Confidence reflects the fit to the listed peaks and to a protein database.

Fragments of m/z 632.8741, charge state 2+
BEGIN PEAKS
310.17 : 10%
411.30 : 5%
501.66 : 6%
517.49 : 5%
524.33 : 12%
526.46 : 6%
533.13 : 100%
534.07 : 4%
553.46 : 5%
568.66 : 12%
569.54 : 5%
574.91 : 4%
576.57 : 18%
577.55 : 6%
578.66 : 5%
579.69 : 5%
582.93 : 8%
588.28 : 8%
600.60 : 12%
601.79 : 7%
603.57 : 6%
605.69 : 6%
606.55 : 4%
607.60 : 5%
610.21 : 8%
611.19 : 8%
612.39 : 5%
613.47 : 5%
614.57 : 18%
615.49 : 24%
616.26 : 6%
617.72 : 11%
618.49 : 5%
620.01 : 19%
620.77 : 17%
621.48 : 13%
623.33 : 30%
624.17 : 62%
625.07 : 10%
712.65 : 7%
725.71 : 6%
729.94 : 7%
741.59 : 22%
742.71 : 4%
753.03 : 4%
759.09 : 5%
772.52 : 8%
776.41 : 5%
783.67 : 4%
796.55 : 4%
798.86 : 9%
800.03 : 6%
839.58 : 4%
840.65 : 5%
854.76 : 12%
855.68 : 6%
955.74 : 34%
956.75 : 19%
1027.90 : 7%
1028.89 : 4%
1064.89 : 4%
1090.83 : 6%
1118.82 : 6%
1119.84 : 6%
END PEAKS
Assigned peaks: {"y9++": 533.13, "parent-H2O++": 624.17, "y6": 741.59, "y10++": 576.57, "y7 or b8": 854.76, "b10": 1090.83, "b6-H2O": 607.60, "y9": 1064.89, "y6 M+1": 742.71}
Candidate: ISPILTTQVHR (very strong)
PTMs: none
Calculated monoisotopic mass: 1263.7299 Da
Precursor error: +2.9 ppm
Matched intensity: 33%
Cleavages seen: 4 of 10
Order not shown by the fragments: P3-L5, T6-H10

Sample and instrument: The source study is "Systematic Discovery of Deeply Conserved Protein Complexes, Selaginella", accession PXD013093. The sample was prepared from Selaginella moellendorffii. Recorded for this sample: run type: fraction series; material: green tissue; extract: native protein extract, size exclusion chromatography; fraction: SEC fraction 20. Digestion enzyme: trypsin. Run on Orbitrap Fusion Lumos. Fragments were measured at unit resolution, so match them within 0.5 m/z.